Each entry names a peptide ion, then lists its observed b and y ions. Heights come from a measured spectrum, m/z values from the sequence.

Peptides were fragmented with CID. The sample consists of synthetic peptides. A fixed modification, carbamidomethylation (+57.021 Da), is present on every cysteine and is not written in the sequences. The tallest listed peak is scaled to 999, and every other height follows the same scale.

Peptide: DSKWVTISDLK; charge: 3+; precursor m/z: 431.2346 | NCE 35
(147.113) 26 (y1)
(166.084) 8 (b3++)
(188.116) 16 (y3++)
(203.066) 54 (b2)
(231.632) 54 (y4++)
(259.124) 32 (b4++)
(260.197) 470 (y2)
(288.174) 373 (y5++)
(308.658) 175 (b5++)
(331.161) 59 (b3)
(338.697) 678 (y6++)
(359.182) 825 (b6++)
(375.224) 131 (y3)
(388.232) 80 (y7++)
(415.724) 357 (b7++)
(459.240) 75 (b8++)
(462.256) 999 (y4)
(481.271) 22 (y8++)
(516.753) 338 (b9++)
(517.241) 338 (b4)
(545.319) 230 (y9++)
(573.295) 77 (b10++)
(575.340) 894 (y5)
(588.835) 94 (y10++)
(616.309) 401 (b5)
(676.388) 486 (y6)
(717.357) 309 (b6)
(775.456) 10 (y7)
(830.441) 22 (b7)
(1032.500) 4 (b9)

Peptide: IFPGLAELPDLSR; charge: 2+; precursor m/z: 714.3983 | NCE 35
(261.160) 12 (b2)
(262.151) 4 (y2)
(358.213) 2 (b3)
(375.235) 21 (y3)
(415.224) 13 (y7++)
(415.234) 13 (b4)
(490.262) 3 (y4)
(507.285) 5 (y9++)
(528.318) 53 (b5)
(584.322) 999 (y11++)
(587.315) 120 (y5)
(599.355) 61 (b6)
(657.856) 41 (y12++)
(700.399) 59 (y6)
(728.398) 29 (b7)
(829.441) 122 (y7)
(841.482) 59 (b8)
(900.479) 136 (y8)
(938.535) 4 (b9)
(1013.563) 27 (y9)
(1053.562) 19 (b10)
(1070.584) 19 (y10)
(1166.646) 5 (b11)
(1167.637) 57 (y11)
(1253.678) 5 (b12)
(1314.705) 1 (y12)

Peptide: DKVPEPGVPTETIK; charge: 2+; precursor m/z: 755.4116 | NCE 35
(244.129) 60 (b2)
(260.197) 3 (y2)
(343.198) 241 (b3)
(361.245) 5 (y3)
(362.187) 1 (b7++)
(440.250) 4 (b4)
(471.269) 25 (y9++)
(490.287) 4 (y4)
(535.790) 1 (y10++)
(569.293) 77 (b5)
(575.293) 4 (b11++)
(584.316) 69 (y11++)
(591.335) 2 (y5)
(625.817) 7 (b12++)
(633.851) 123 (y12++)
(682.359) 7 (b13++)
(688.388) 118 (y6)
(697.898) 106 (y13++)
(723.367) 32 (b7)
(787.456) 5 (y7)
(822.436) 59 (b8)
(844.477) 7 (y8)
(919.488) 2 (b9)
(941.530) 261 (y9)
(1020.536) 1 (b10)
(1070.573) 23 (y10)
(1149.579) 36 (b11)
(1167.626) 999 (y11)
(1250.626) 3 (b12)
(1266.694) 49 (y12)
(1363.710) 11 (b13)

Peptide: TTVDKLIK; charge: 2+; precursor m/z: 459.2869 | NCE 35
(147.113) 81 (y1)
(203.103) 243 (b2)
(251.192) 2 (y4++)
(260.197) 58 (y2)
(273.150) 1 (b5++)
(302.171) 6 (b3)
(329.692) 2 (b6++)
(358.239) 240 (y6++)
(373.281) 59 (y3)
(386.234) 2 (b7++)
(408.763) 245 (y7++)
(417.198) 97 (b4)
(501.376) 209 (y4)
(545.293) 24 (b5)
(616.403) 319 (y5)
(658.377) 96 (b6)
(715.471) 999 (y6)
(771.461) 294 (b7)
(816.519) 42 (y7)

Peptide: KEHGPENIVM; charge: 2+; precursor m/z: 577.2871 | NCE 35
(249.127) 48 (y2)
(258.145) 16 (b2)
(275.143) 1 (b5++)
(362.211) 4 (y3)
(395.204) 29 (b3)
(396.685) 15 (b7++)
(452.225) 18 (b4)
(453.227) 263 (b8++)
(476.254) 7 (y4)
(502.762) 999 (b9++)
(513.240) 12 (y9++)
(549.278) 16 (b5)
(605.296) 1 (y5)
(678.321) 22 (b6)
(702.349) 18 (y6)
(759.371) 36 (y7)
(792.363) 15 (b7)
(896.429) 24 (y8)
(905.448) 130 (b8)
(1004.516) 35 (b9)
(1025.472) 4 (y9)

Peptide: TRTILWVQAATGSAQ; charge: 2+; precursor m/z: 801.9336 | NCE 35
(258.156) 33 (b2)
(305.146) 49 (y3)
(359.204) 43 (b3)
(362.167) 141 (y4)
(463.215) 418 (y5)
(472.288) 130 (b4)
(534.252) 293 (y6)
(535.311) 39 (b9++)
(585.372) 559 (b5)
(605.289) 272 (y7)
(621.354) 33 (b11++)
(693.380) 102 (b13++)
(728.899) 299 (b14++)
(733.348) 734 (y8)
(771.451) 919 (b6)
(832.416) 418 (y9)
(870.520) 999 (b7)
(998.578) 614 (b8)
(1018.495) 410 (y10)
(1069.615) 430 (b9)
(1131.579) 124 (y11)
(1140.652) 721 (b10)
(1241.700) 423 (b11)
(1244.663) 37 (y12)
(1298.722) 139 (b12)
(1345.711) 50 (y13)
(1385.754) 204 (b13)
(1456.791) 235 (b14)